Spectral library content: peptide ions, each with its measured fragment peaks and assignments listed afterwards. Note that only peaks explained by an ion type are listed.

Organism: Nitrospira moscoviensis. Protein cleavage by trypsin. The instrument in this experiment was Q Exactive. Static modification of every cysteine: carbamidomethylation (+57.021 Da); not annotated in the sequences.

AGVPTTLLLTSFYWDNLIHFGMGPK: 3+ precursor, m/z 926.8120
    197.128	16 <internal-VP>
    199.108	28 <internal-PT>
    199.180	13 <internal-LL-CO>
    215.138	28 <internal-TL>
    227.174	19 <internal-LL>
    228.134	14 <b3>
    235.107	8 <internal-SF>
    244.166	16 <y2>
    282.144	75 <internal-PTT-H2O>
    284.159	10 <y3-NH3>
    298.175	12 <internal-VPT>
    300.154	40 <internal-PTT>
    301.186	23 <y3>
    310.211	12 <internal-TLL-H2O>
    318.143	15 <internal-TSF-H2O>
    328.222	25 <internal-TLL>
    336.154	11 <internal-TSF>
    341.217	10 <internal-NLI>
    387.190	9 <y7²⁺>
    413.238	50 <internal-PTTL>
    432.227	12 <y4>
    489.246	39 <y5>
    526.322	25 <internal-PTTLL>
    636.314	54 <y6>
    639.405	10 <internal-PTTLLL>
    707.844	14 <y12²⁺>
    773.372	100 <y7>
    789.379	16 <y13²⁺>
    862.917	10 <y14²⁺>
    886.457	48 <y8>
    906.427	11 <y15²⁺>
    956.950	12 <y16²⁺>
    999.544	15 <y9>
    1013.491	12 <y17²⁺>
    1070.031	9 <y18²⁺>
    1113.576	29 <y10>
    1228.606	47 <y11>
    1414.683	46 <y12>
    1577.750	29 <y13>
    1724.807	10 <y14>
    1811.861	17 <y15>
    1912.904	15 <y16>
    2025.957	8 <y17>
Confidence in the match: almost certain

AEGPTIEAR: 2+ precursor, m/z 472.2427
    70.065	55 <Imm-P>
    84.045	12 <Imm-E-H2O>
    86.097	100 <Imm-L/I>
    102.055	25 <Imm-E>
    112.087	13 <Imm-R-NH3>
    127.086	21 <internal-GP-CO>
    155.081	30 <internal-GP>
    158.092	10 <y1-NH3>
    173.091	60 <a2>
    175.118	66 <y1>
    199.106	7 <internal-PT>
    201.086	52 <b2>
    246.155	22 <y2>
    286.161	14 <y5-H2O²⁺>
    343.693	23 <y6²⁺>
    363.197	9 <y7-H2O²⁺>
    375.196	23 <y3>
    488.279	34 <y4>
    589.332	26 <y5>
    686.375	12 <y6>
    743.397	39 <y7>
Confidence in the match: almost certain